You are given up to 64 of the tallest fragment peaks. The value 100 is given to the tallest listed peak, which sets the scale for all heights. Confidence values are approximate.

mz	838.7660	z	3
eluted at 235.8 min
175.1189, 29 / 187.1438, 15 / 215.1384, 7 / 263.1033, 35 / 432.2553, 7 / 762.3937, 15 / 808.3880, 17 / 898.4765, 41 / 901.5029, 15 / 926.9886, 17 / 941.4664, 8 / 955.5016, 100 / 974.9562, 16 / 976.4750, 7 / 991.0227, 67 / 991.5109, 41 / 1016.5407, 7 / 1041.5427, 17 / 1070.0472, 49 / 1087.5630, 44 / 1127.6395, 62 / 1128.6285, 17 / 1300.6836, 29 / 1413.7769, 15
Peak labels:
y1 +R	175.1189
y3 +KE	432.2553
y7	901.5029
y8 +D	1016.5407
y9 +A	1087.5630
y11 +NV	1300.6836
y12 +L	1413.7769
y16^2	898.4765
y17^2 +G	926.9886
y18^2 +G	955.5016
y19^2 +A	991.0227
y20^2 +T	1041.5427
y21^2 +G	1070.0472
b2 +FD	263.1033
Interpretation: FDLGTAGGPEGVLNVADQLIDKER
Assignment confidence: high, 99%
Close rivals: n/a
Elemental formula: C109H176N30O38
Monoisotopic mass: 2513.2762 Da
Share of listed intensity explained: 70%
Cleavages seen: 14 of 23
Organism: Pseudomonas putida
Measured neutral mass: 2513.276 Da

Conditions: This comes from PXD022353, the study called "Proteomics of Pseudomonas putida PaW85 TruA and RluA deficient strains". The sample was taken from Pseudomonas putida KT2440. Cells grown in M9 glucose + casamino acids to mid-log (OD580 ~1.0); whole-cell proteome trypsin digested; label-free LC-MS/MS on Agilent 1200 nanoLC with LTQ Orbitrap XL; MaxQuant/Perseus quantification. Conditions of this sample: strain: PaW85 (KT2440 isogenic); material: whole cells; genotype: wild type; medium: M9 glucose + casamino acids; time: mid-log phase. Enzyme: trypsin. Instrument for these spectra: LTQ Orbitrap XL.